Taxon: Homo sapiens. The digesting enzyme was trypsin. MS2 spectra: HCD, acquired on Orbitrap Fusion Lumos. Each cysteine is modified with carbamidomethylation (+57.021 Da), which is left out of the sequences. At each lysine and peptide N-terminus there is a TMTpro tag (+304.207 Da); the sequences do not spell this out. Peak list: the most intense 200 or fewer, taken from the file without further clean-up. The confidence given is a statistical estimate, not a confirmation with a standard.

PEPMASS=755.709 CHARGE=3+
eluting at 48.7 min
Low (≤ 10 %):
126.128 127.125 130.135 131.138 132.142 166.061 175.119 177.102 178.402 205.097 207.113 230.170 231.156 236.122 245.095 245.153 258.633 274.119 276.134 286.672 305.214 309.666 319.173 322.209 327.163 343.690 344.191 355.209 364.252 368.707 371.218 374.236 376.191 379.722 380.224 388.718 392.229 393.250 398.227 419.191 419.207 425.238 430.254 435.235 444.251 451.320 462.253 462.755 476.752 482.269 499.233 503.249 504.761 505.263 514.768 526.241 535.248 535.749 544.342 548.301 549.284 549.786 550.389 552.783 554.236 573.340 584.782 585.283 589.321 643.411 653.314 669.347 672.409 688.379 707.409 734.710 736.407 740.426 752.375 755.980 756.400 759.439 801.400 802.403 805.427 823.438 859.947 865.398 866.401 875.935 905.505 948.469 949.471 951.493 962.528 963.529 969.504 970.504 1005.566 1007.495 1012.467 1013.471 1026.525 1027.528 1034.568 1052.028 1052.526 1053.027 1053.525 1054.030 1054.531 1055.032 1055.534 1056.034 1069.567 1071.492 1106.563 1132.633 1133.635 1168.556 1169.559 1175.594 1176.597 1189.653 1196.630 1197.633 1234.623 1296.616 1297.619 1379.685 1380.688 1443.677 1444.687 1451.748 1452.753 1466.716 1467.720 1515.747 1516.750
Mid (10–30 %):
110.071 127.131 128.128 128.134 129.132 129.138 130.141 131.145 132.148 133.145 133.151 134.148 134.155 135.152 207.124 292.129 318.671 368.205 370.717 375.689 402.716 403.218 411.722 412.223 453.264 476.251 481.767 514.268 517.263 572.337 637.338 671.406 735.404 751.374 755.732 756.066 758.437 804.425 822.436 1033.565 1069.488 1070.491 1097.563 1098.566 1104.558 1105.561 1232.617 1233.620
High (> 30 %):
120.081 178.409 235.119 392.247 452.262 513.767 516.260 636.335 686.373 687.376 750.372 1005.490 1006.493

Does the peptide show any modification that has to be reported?
Yes. Mods: oxidation on M3 and oxidation on M17.

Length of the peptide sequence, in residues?
The peptide is 18 residues long.

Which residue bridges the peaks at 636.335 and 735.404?
The peaks are 99.069 apart, matching valine (V) with residue mass 99.068.

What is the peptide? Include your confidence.
1. SPM[Oxidation]VSFGAVGFDPHPPM[Oxidation]R (0.99)

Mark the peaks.
686.373,y6-CH4SO
516.260,y4
452.262,y4-CH4SO
636.335,b3
392.247,b1
750.372,y6
1005.490,y9-CH4SO
687.376,y6-CH4SO isotope
1006.493,y9-CH4SO isotope
120.081,Imm-F
735.404,b4
751.374,y6 isotope
822.436,b5
1232.617,y12-CH4SO
517.263,y4 isotope
1069.488,y9
804.425,b5-H2O
375.689,y6++
453.264,y4-CH4SO isotope
1233.620,y12-CH4SO isotope
1104.558,y10-CH4SO
1070.491,y9 isotope
1097.563,b8
637.338,b3 isotope
671.406,b4-CH4SO
1105.561,y10-CH4SO isotope
132.148,tag reporter
572.337,b3-CH4SO
135.152,tag reporter
758.437,b5-CH4SO
128.128,tag reporter
128.134,tag reporter
134.148,tag reporter
133.151,tag reporter
134.155,tag reporter
130.141,tag reporter
1098.566,b8 isotope
292.129,internal SFG
129.138,tag reporter
127.131,tag reporter
133.145,tag reporter
110.071,Imm-H
1033.565,b8-CH4SO
131.145,tag reporter
129.132,tag reporter
130.135,tag reporter
132.142,tag reporter
1026.525,b7
131.138,tag reporter
126.128,tag reporter
376.191,y6++ isotope
419.207,y3
736.407,b4 isotope
1380.688,y13-CH4SO isotope
823.438,b5 isotope
1297.619,y12 isotope
1296.616,y12
1452.753,b12-CH4SO isotope
801.400,y7-CH4SO
1034.568,b8-CH4SO isotope
127.125,tag reporter
1168.556,y10
1516.750,b12 isotope
355.209,y3-CH4SO
1451.748,b12-CH4SO
805.427,b5-H2O isotope
1169.559,y10 isotope
1175.594,y11-CH4SO
343.690,y6-CH4SO++
707.409,a4
1176.597,y11-CH4SO isotope
327.163,y5++
175.119,y1
1379.685,y13-CH4SO
948.469,y8-CH4SO
1027.528,b7 isotope
962.528,b7-CH4SO
589.321,y5-CH4SO
1132.633,b9-CH4SO
865.398,y7
969.504,b6
393.250,b1 isotope
1007.495,y9-CH4SO 2nd isotope
688.379,y6-CH4SO 2nd isotope
653.314,y5
759.439,b5-CH4SO isotope
1196.630,b9
535.248,y9++
1515.747,b12
1234.623,y12-CH4SO 2nd isotope
535.749,y9++ isotope
905.505,b6-CH4SO
949.471,y8-CH4SO isotope
802.403,y7-CH4SO isotope
1466.716,y14-CH4SO
499.233,y4-NH3
1197.633,b9 isotope
276.134,internal FGA
344.191,y6-CH4SO++ isotope
1012.467,y8
866.401,y7 isotope
503.249,y9-CH4SO++
526.241,y9-H2O++
305.214,tag ion
552.783,y10-CH4SO++
258.633,y4++
951.493,b6-H2O
419.191,internal VGFD
1443.677,y13
752.375,y6 2nd isotope
1071.492,y9 2nd isotope
1133.635,b9-CH4SO isotope
1444.687,y13 isotope
672.409,b4-CH4SO isotope
584.782,y10++
585.283,y10++ isotope
963.529,b7-CH4SO isotope
970.504,b6 isotope
1013.471,y8 isotope
274.119,internal SFG-H2O
364.252,a1
1106.563,y10-CH4SO 2nd isotope
573.340,b3-CH4SO isotope
1189.653,b10-CH4SO
1069.567,a8

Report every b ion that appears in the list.
b1, b3, b4, b5, b6, b7, b8, b9 and b12.

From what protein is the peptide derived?
Transducin-like enhancer protein 3 (TLE3, Q04726), residues 413 to 430.

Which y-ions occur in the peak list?
y1, y3, y4, y5, y6, y7, y8, y9, y10, y12 and y13.